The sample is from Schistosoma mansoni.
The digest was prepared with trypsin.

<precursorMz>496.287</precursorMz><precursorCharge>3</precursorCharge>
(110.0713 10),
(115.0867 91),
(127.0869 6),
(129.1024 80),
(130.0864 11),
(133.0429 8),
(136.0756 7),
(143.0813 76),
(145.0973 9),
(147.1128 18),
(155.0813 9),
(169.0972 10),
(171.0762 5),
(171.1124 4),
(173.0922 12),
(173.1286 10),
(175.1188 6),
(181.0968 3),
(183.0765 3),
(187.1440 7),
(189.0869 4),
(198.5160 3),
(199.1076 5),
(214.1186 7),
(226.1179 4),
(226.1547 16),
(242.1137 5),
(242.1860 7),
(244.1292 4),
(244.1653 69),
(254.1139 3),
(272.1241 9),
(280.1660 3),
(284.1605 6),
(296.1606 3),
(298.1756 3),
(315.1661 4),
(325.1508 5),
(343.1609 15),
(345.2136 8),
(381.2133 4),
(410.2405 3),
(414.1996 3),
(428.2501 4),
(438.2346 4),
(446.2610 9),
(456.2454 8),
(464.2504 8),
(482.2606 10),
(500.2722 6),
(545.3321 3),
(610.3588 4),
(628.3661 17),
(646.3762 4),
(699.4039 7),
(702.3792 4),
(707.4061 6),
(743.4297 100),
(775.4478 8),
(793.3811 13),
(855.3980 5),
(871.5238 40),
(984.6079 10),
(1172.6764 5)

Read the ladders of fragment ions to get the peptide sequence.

The precursor sits at m/z 496.287 with charge 3+, so the neutral mass is 1485.839 Da.

y ions: C-terminus first, starting mass water plus a proton (19.018):
y1 147.1128: +128.0950 = K
y2 244.1653: +97.0525 = P
y3 345.2136: +101.0483 = T
y4 446.2610: +101.0474 = T
y5 545.3321: +99.0711 = V
y6 646.3762: +101.0441 = T
y7 743.4297: +97.0535 = P
y8 871.5238: +128.0941 = K
y9 984.6079: +113.0841 = L/I
Last y -> MH+ (whole peptide): 502.24 = residues not identified by this step

With a proton (1.007) as the starting point, the b ladder from the N-terminus reads:
b2 143.0813: +142.0740 = a gap consistent with A + A
b3 214.1186: +71.0373 = A
b4 315.1661: +101.0475 = T

Between the cleavages of b 315.1661 and y 984.6079, by the precursor mass: 188.08 = a gap (could be G + M, or S + T, in either order)

Sequence with mass gaps: [142.0740]AT[188.08]LKPTVTTPK. Read L as L or I.

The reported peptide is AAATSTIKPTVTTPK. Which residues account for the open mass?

142.0740 = AA (calculated 142.074)
188.08 = ST (calculated 188.080)
Its calculated mass is 1485.840 Da, and the precursor gives 1485.839.

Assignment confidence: 99%
Annotated peaks: a2 at 115.0867 | y1-H2O at 129.1024 | y1-NH3 at 130.0864 | b2 at 143.0813 | int. AT-CO at 145.0973 | y1 at 147.1128 | int. AT-H2O at 155.0813 | int. TS-H2O at 171.0762 | int. PT-CO at 171.1124 | int. AT at 173.0922 | int. PT-H2O at 181.0968 | int. TS at 189.0869 | int. PT at 199.1076 | b3 at 214.1186 | int. AAT-H2O at 226.1179 | y2-H2O at 226.1547 | int. IK at 242.1860 | int. AAT at 244.1292 | y2 at 244.1653 | int. PTV-H2O at 280.1660 | int. PTV at 298.1756 | b4 at 315.1661 | y3 at 345.2136 | y4-H2O at 428.2501 | y4 at 446.2610 | int. PTVTT at 500.2722 | y5 at 545.3321 | y6-H2O at 628.3661 | y6 at 646.3762 | y14-H2O^2 at 699.4039 | y7 at 743.4297 | y8 at 871.5238 | y9 at 984.6079